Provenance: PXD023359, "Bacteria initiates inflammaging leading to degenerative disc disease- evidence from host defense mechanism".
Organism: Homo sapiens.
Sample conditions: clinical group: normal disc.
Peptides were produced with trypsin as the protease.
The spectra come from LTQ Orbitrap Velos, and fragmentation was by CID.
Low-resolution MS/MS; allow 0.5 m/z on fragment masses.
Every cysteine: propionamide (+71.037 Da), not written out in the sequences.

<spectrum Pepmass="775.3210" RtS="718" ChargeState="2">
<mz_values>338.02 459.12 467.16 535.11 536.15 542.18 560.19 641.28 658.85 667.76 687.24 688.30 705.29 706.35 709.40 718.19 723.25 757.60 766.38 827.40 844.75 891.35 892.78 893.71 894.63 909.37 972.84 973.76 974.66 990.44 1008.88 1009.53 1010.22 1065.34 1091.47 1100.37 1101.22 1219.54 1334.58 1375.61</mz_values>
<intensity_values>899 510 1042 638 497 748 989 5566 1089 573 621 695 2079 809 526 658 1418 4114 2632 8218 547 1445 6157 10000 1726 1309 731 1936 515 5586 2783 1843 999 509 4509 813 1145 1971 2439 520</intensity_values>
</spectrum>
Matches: {"NTDQTYWCEYR": "very high"}
Chemical formula: C67H92N18O23S
Precursor error: -1.9 ppm
Bond coverage: 10 of 10
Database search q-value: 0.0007
Source protein: Fibroblast growth factor-binding protein 2 (FGFBP2, Q9BYJ0)
Residues: 65-75
Measured neutral mass: 1548.627 Da
Order not shown by the fragments: none
Ion assignments:
* 338.02 = y2
* 459.12 = b4
* 467.16 = y3
* 542.18 = b5-H2O
* 560.19 = b5
* 641.28 = y4
* 658.85 = y9-H2O++
* 667.76 = y9++
* 705.29 = b6-H2O
* 706.35 = b6-H2O isotope
* 709.40 = y10-H2O++
* 718.19 = y10++
* 723.25 = b6
* 766.38 = precursor-H2O++
* 827.40 = y5
* 891.35 = b7-H2O
* 909.37 = b7
* 990.44 = y6
* 1065.34 = b8-H2O
* 1091.47 = y7
* 1219.54 = y8
* 1334.58 = y9
* 1375.61 = b10